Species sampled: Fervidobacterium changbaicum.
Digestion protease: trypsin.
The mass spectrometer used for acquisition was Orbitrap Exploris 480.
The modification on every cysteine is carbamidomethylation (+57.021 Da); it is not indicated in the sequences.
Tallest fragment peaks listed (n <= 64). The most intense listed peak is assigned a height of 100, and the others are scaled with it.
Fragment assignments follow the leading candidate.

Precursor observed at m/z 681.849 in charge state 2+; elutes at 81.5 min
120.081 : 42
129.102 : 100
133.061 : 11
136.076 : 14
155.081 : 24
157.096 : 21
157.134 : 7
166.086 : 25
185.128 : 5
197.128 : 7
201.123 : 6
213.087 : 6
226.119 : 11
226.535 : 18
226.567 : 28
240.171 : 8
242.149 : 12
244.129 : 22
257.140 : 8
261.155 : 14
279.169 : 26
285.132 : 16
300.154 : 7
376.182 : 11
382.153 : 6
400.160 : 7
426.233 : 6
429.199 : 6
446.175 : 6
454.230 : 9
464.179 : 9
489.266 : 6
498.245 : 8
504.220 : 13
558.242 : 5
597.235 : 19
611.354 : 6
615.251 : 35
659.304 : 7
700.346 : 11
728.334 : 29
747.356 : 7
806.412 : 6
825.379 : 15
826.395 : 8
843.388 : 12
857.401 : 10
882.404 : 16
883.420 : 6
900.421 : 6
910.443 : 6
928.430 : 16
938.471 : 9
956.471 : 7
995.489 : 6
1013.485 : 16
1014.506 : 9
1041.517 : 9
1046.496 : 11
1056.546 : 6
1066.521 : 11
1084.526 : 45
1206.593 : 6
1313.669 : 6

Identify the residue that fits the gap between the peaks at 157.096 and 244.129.
A gap of 87.033 fits serine (S), residue mass 87.032.

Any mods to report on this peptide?
No, none to report.

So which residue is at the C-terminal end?
Residue: phenylalanine (F).

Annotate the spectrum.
{"166.086": "y1 +F", "279.169": "y2 +L", "1206.593": "y12", "157.096": "b2 +GV", "244.129": "b3 +S", "659.304": "b7", "843.388": "b9 +PS", "956.471": "b10 +I", "1013.485": "b11 +G", "1084.526": "b12 +A", "226.119": "b3-H2O", "825.379": "b9-H2O", "995.489": "b11-H2O", "498.245": "b11-H2O++", "1066.521": "b12-H2O", "129.102": "a2", "155.081": "internal GP", "157.134": "internal AL-CO", "185.128": "internal AL", "201.123": "internal SI", "242.149": "internal IGA", "426.233": "internal PSIGA", "120.081": "Imm-F"}

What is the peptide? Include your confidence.
GVSDDKGPSIGALF (confidence 99%)

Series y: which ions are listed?
y1, y2 and y12.

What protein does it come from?
Dipeptidase PepV (CBS1_03645, A0ABX5QR39), residues 118 to 131.

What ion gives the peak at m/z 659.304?
The peak at m/z 659.304 is the ion b7, which here means the first 7 residues (GVSDDKG), charge 1+.

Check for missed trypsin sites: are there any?
The missed-cleavage count is 1, with no cut after K6.